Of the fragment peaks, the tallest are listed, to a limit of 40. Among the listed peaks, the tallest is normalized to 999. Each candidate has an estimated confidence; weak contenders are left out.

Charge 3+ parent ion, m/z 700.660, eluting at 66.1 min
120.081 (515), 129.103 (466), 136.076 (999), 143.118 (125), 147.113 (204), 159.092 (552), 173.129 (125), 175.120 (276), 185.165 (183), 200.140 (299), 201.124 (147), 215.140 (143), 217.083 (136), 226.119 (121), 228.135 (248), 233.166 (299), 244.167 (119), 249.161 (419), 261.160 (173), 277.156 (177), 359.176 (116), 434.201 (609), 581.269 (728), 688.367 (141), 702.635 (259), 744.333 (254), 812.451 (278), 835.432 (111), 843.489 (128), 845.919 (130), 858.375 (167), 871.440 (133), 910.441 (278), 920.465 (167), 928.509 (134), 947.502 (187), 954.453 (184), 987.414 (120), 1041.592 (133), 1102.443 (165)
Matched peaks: 175.120 y1, 434.201 y4, 581.269 y5, 744.333 y6, 858.375 y7, 987.414 y8, 1102.443 y9, 812.451 b7, 226.119 b2-H2O, 120.081 imm. F, 136.076 imm. Y, 159.092 imm. W
Proposed peptides:
  DKILENVWDENYFGSDR [confident, 99%]
Mods: none; Elemental formula: C93H134N24O32; Precursor neutral mass: 2098.958 Da; Order not shown by the fragments: D1-V7, G14-D16

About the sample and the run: Recorded for this sample: organism: mouse cecal microbiota; treatment: 100% U-13C glucose labelling; medium: deoxygenated M9 medium with 0.3 g/L sodium thioglycolate; setting: anaerobic incubation. Enzymatic digestion was performed using trypsin. For these measurements the instrument was Orbitrap Fusion Lumos and fragmentation was done by HCD.